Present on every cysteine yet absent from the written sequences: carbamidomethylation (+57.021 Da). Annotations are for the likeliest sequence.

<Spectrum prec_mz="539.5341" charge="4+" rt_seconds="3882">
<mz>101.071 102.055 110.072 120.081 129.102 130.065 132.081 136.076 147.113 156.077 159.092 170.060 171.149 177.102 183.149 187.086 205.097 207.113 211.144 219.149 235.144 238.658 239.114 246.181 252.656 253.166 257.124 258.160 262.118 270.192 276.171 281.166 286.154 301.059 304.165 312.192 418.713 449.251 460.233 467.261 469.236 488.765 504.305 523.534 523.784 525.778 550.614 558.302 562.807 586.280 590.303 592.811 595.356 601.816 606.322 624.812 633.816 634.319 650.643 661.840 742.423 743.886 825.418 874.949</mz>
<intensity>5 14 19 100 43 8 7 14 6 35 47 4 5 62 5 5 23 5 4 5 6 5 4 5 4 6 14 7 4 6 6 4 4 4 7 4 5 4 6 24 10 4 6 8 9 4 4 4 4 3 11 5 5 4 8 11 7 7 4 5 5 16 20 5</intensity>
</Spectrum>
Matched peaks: {"immonium Q": 101.071, "immonium E": 102.055, "immonium H": 110.072, "immonium F": 120.081, "y1": 156.077, "internal PL-CO": 183.149, "internal PL": 211.144, "y2-H2O": 239.114, "b4 2+": 252.656, "b2-NH3": 253.166, "y2": 257.124, "b2": 270.192, "internal FK": 276.171, "b5 2+": 281.166, "internal PLT": 312.192, "b7 2+": 418.713, "y4-H2O": 449.251, "b8-H2O 2+": 460.233, "y4": 467.261, "b8 2+": 469.236, "y8 2+": 488.765, "b4": 504.305, "parent-CH4SO 4+": 523.534, "parent-CH4SO 4+ 13C": 523.784, "b9 2+": 525.778, "b10 2+": 590.303, "y5": 595.356, "b11-H2O 2+": 624.812, "b11 2+": 633.816, "b11 2+ 13C": 634.319, "y6": 742.423}
Putative peptide: LRPHGM(+15.99)QTLESFFKPLTH
Confidence: very high
Mods: oxidation on M6
Monoisotopic mass: 2154.1044 Da
Matched intensity: 49%
Cleavages seen: 13 of 17
Measured neutral mass: 2154.107 Da

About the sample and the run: The sample was prepared from Mus musculus. The study seeks RNA-binding proteins that prefer m6A-modified RNA, using a biotinylated RNA bait from a known m6A site in the Dlg4 (PSD-95) mRNA 3'-UTR. Lysates of a mouse hippocampal cell line were pulled down with m6A-RNA, unmodified A-RNA or no RNA, and the eluates were compared by proteomics. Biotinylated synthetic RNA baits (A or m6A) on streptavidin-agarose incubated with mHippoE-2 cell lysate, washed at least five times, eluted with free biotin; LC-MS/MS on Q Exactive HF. Sample details: strain: mHippoE-2; material: hippocampal cell line lysate; extract: RNA pulldown, streptavidin-agarose, biotin elution. Proteins were cut into peptides with trypsin. Run on Q Exactive HF.